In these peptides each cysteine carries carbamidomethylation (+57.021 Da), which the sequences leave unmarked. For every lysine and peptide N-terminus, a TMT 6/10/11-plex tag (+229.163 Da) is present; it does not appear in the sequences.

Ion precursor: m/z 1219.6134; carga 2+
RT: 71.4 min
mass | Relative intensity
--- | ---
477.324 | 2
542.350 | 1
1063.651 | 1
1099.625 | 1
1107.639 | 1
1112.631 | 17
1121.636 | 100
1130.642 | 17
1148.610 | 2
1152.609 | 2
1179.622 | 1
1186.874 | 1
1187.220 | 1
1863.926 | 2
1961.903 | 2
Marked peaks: y2+ at 477.324, y5+ at 1063.651, b3+ at 542.350, b12+ at 1961.903, b12-H3PO4+ at 1863.926
Best hit: NVVS[+79.9663]EEQS[+79.9663]INKDTK
Match confidence: weak, 60%

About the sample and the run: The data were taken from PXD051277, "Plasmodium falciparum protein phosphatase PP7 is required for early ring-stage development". Source species: Plasmodium falciparum 3D7. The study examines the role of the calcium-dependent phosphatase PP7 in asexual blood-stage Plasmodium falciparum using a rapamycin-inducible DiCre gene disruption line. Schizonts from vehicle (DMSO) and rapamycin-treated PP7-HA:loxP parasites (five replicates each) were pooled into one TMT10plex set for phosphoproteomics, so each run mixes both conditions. Conditions of this sample: strain: 3D7 DiCre PP7-HA:loxP; material: schizonts (saponin-lysed parasite pellet); medium: RPMI 1640 with Albumax II in human erythrocytes; extract: SMOAC phosphopeptide enrichment, basic reversed-phase fractionation; tmt channels: vehicle (DMSO) vs rapamycin-induced PP7 disruption, 5 each; fraction: fraction 4. The digest was prepared with trypsin. Peptides were fragmented with CID and the spectra were recorded on Orbitrap Eclipse.